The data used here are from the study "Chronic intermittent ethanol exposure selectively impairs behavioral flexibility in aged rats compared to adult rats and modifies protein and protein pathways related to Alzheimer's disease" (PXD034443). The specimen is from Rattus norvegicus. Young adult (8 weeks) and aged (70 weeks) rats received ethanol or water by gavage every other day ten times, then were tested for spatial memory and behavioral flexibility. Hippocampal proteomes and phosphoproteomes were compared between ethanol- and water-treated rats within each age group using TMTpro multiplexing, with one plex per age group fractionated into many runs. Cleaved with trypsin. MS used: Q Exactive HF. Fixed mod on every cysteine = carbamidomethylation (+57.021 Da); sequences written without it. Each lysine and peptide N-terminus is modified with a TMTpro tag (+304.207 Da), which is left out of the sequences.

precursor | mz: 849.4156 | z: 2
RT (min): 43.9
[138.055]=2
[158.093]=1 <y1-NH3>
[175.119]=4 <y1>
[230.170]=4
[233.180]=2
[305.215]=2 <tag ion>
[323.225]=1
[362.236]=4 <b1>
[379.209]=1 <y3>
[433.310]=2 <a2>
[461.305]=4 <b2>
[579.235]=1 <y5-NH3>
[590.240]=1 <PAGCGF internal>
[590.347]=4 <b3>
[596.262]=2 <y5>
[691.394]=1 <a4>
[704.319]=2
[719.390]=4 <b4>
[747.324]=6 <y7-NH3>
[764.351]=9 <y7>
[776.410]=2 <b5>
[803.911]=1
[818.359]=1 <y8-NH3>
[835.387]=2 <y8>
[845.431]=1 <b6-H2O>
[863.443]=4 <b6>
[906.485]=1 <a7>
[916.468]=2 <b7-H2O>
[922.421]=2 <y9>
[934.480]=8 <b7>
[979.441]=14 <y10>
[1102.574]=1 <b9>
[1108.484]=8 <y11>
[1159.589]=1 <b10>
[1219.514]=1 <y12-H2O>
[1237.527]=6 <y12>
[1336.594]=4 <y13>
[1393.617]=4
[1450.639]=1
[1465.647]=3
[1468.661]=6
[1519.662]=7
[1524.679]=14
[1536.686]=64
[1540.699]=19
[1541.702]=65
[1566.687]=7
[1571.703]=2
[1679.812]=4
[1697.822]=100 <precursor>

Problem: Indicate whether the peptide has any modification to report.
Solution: None to report.

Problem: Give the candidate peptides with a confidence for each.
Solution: GVEEGSAPAGCGFR
How sure: almost certain, 99%

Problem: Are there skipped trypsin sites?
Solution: Count: 0.